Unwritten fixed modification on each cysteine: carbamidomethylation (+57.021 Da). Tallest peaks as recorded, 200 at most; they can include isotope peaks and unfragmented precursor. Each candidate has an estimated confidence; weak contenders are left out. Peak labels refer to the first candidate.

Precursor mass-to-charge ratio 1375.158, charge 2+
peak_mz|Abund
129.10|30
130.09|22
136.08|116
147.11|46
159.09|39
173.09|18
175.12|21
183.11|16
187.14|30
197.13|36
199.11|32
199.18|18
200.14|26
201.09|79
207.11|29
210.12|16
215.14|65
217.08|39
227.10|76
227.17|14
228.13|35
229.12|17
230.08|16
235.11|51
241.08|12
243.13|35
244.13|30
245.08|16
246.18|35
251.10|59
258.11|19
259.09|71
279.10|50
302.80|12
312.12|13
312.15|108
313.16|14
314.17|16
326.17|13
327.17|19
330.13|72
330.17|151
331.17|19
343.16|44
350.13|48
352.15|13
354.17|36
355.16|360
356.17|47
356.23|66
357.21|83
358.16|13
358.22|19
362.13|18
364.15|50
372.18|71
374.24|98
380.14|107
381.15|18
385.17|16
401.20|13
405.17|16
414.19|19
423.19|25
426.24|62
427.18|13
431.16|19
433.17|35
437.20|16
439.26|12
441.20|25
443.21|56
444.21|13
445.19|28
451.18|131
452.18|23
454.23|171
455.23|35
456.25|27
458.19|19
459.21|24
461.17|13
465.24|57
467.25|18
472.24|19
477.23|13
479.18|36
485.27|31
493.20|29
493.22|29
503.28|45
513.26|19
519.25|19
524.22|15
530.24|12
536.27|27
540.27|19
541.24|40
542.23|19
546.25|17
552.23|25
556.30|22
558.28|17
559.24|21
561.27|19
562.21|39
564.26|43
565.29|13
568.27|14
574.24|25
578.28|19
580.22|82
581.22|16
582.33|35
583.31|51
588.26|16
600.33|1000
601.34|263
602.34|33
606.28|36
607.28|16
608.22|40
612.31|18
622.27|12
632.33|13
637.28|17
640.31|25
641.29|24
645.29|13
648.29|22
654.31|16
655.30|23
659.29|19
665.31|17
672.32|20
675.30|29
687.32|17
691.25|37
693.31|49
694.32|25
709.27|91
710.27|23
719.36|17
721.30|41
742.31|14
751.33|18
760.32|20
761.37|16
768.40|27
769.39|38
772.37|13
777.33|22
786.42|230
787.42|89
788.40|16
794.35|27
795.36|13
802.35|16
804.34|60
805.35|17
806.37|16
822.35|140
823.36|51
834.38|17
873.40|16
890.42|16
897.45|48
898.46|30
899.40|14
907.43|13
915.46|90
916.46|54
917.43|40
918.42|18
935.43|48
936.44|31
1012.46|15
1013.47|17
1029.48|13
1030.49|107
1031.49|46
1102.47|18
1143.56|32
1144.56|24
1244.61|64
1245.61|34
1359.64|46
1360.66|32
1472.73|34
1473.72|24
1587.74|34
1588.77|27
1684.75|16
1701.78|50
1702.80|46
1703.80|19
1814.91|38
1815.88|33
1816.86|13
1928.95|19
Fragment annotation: 147.11 -> y1 +K | 246.18 -> y2 +V | 374.24 -> y3 +Q | 503.28 -> y4 +E | 600.33 -> y5 +P | 786.42 -> y6 +W | 915.46 -> y7 +E | 1030.49 -> y8 +D | 1143.56 -> y9 +L | 1244.61 -> y10 +T | 1359.64 -> y11 +D | 1472.73 -> y12 +L | 1587.74 -> y13 +D | 1701.78 -> y14 +N | 215.14 -> b2 +IT | 330.17 -> b3 +D | 493.22 -> b4 +Y | 564.26 -> b5 +A | 693.31 -> b6 +E | 822.35 -> b7 +E | 935.43 -> b8 +L | 129.10 -> y1-18 | 130.09 -> y1-17 | 356.23 -> y3-18 | 357.21 -> y3-17 | 485.27 -> y4-18 | 582.33 -> y5-18 | 583.31 -> y5-17 | 768.40 -> y6-18 | 769.39 -> y6-17 | 897.45 -> y7-18 | 1012.46 -> y8-18 | 1684.75 -> y14-17 | 197.13 -> b2-18 | 312.15 -> b3-18 | 546.25 -> b5-18 | 675.30 -> b6-18 | 804.34 -> b7-18 | 917.43 -> b8-18 | 187.14 -> a2 | 465.24 -> a4 | 536.27 -> a5 | 665.31 -> a6 | 794.35 -> a7 | 907.43 -> a8 | 173.09 -> int AE-28 | 199.11 -> int PE-28 | 199.18 -> int LL-28 | 200.14 -> int LN-28 | 201.09 -> int AE | 207.11 -> int YA-28 | 217.08 -> int TD | 227.10 -> int PE | 227.17 -> int LL | 228.13 -> int LN | 229.12 -> int DL | 230.08 -> int ND | 235.11 -> int YA | 241.08 -> int EE-18 | 243.13 -> int EL | 245.08 -> int DE | 251.10 -> int DY-28 | 258.11 -> int EQ | 259.09 -> int EE | 279.10 -> int DY | 312.12 -> int AEE-18 | 330.13 -> int AEE | 343.16 -> int LND | 350.13 -> int DYA | 354.17 -> int EEL-18 | 355.16 -> int PEQ | 358.16 -> int LDE | 362.13 -> int TDY-18 | 364.15 -> int YAE | 372.18 -> int EEL | 380.14 -> int TDY | 431.16 -> int DEW | 445.19 -> int DLDT | 451.18 -> int TDYA | 454.23 -> int PEQV | 456.25 -> int LLND | 458.19 -> int NDLD | 459.21 -> int TLDE | 479.18 -> int DYAE | 136.08 -> imm Y | 159.09 -> imm W | 313.16 -> b3-18 iso1 | 331.17 -> b3 iso1 | 356.17 -> int PEQ iso1 | 358.22 -> y3-17 iso1 | 381.15 -> int TDY iso1 | 452.18 -> int TDYA iso1 | 455.23 -> int PEQV iso1 | 601.34 -> y5 iso1 | 602.34 -> y5 iso2 | 694.32 -> b6 iso1 | 787.42 -> y6 iso1 | 805.35 -> b7-18 iso1 | 823.36 -> b7 iso1 | 916.46 -> y7 iso1 | 936.44 -> b8 iso1 | 1031.49 -> y8 iso1 | 1144.56 -> y9 iso1 | 1245.61 -> y10 iso1 | 1360.66 -> y11 iso1 | 1473.72 -> y12 iso1 | 1702.80 -> y14 iso1 | 1703.80 -> y14 iso2
Peptide call: ITDYAEELLNDLDTLDEWPEQVK
Match confidence: 99%
Mods: none
Theoretical neutral mass: 2748.3018 Da
Matched intensity: 76%
Order taken from the database: I1-T2

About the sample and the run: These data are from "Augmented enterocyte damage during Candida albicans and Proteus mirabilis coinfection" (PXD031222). The study's record names Candida albicans and Proteus mirabilis HI4320. Conditions of this sample: strain: HI4320; medium: KBM cell culture medium; treatment: none (unconditioned medium); time: 5 h. The protease here was trypsin. The experiment used Q Exactive HF as its mass spectrometer.